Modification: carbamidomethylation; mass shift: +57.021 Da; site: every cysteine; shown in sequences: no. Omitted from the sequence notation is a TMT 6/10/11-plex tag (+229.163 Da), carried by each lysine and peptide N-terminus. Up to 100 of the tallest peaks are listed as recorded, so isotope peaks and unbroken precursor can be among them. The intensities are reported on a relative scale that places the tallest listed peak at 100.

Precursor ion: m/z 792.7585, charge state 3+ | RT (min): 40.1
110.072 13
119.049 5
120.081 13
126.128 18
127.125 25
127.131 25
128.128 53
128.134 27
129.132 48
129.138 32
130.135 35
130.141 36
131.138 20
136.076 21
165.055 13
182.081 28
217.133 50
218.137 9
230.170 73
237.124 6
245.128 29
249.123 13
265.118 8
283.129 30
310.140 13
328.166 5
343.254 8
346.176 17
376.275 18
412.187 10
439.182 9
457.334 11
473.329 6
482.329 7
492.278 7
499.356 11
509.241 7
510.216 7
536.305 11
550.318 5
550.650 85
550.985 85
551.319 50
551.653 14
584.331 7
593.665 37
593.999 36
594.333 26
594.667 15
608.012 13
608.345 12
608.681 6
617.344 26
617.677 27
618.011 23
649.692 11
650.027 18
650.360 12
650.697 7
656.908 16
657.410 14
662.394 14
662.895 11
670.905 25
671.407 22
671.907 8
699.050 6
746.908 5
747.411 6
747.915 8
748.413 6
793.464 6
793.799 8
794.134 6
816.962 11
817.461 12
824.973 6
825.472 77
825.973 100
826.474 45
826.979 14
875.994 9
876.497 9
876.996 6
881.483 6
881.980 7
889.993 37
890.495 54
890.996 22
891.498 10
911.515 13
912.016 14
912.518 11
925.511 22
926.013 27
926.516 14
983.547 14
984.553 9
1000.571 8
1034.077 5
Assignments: 120.081 -> immonium F, 126.128 -> reporter ion, 127.125 -> reporter ion, 127.131 -> reporter ion, 128.128 -> reporter ion, 128.134 -> reporter ion, 129.132 -> reporter ion, 129.138 -> reporter ion, 130.135 -> reporter ion, 130.141 -> reporter ion, 131.138 -> reporter ion, 136.076 -> immonium Y, 182.081 -> y(1), 230.170 -> tag ion, 265.118 -> y(2)-H2O, 283.129 -> y(2), 310.140 -> int PPD, 328.166 -> int PFT-H2O, 343.254 -> b(1), 346.176 -> int PFT, 412.187 -> y(3)-H2O, 439.182 -> int PPDE, 482.329 -> b(2)-NH3, 492.278 -> b(8) 2+, 499.356 -> b(2), 509.241 -> y(4)-H2O, 510.216 -> int PPDEA, 662.394 -> b(9)-NH3 2+, 662.895 -> b(9)-NH3 2+ isotope, 670.905 -> b(9) 2+, 671.407 -> b(9) 2+ isotope, 671.907 -> b(9) 2+ 2nd isotope, 816.962 -> b(12)-NH3 2+, 817.461 -> b(12)-NH3 2+ isotope, 825.472 -> b(12) 2+, 825.973 -> b(12) 2+ isotope, 826.474 -> b(12) 2+ 2nd isotope, 826.979 -> b(12) 2+ 3rd isotope, 881.483 -> b(13)-NH3 2+, 881.980 -> b(13)-NH3 2+ isotope, 889.993 -> b(13) 2+, 890.495 -> b(13) 2+ isotope, 890.996 -> b(13) 2+ 2nd isotope, 891.498 -> b(13) 2+ 3rd isotope, 925.511 -> b(14) 2+, 926.013 -> b(14) 2+ isotope, 926.516 -> b(14) 2+ 2nd isotope, 983.547 -> b(8), 984.553 -> b(8) isotope
Top hit: LRPGSGGEKPPDEAPFTY (99%)
Calculated monoisotopic mass: 2375.2527 Da; Precursor error: +0.4 ppm; Matched intensity: 57%; Bonds covered: 9 of 17; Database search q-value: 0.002; Species: Mus musculus; Specificity: one end was not made by the enzyme; Order not shown by the fragments: P3-E8, P10-D12, P15-F16

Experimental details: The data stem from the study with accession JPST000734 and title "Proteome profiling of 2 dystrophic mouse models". The sample was sourced from Mus musculus. The protease here was trypsin. Mass spectrometer: Q Exactive. Fragmentation method: HCD.